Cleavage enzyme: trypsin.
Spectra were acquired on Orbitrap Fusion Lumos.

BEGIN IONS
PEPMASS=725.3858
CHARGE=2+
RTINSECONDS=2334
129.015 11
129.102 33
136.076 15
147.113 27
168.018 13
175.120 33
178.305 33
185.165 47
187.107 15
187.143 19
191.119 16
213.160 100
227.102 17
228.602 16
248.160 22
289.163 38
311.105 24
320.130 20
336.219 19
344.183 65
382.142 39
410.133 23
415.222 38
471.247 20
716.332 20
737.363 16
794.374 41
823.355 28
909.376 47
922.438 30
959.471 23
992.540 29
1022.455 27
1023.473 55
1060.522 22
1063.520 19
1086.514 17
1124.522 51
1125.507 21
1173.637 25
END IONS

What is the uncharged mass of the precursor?
The calculation (m/z − 1.00728) × 2 returns 1448.757 Da.

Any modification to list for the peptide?
Yes, oxidation on M10.

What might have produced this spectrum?
VLLTTQGQDM[Oxidation]VTK - near certain

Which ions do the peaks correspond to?
147.113 -> y1; 248.160 -> y2; 737.363 -> y6; 794.374 -> y7; 922.438 -> y8; 1023.473 -> y9; 1124.522 -> y10; 213.160 -> b2; 129.102 -> y1-H2O; 1060.522 -> y10-CH4SO; 1086.514 -> b10-NH3; 185.165 -> a2

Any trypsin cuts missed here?
None.

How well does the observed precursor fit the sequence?
The m/z should be 725.3845 in theory, so the error is +1.8 ppm.

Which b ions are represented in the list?
b2.

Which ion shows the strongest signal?
mz=213.160; ion=b2; description=the first 2 residues (VL), charge 1+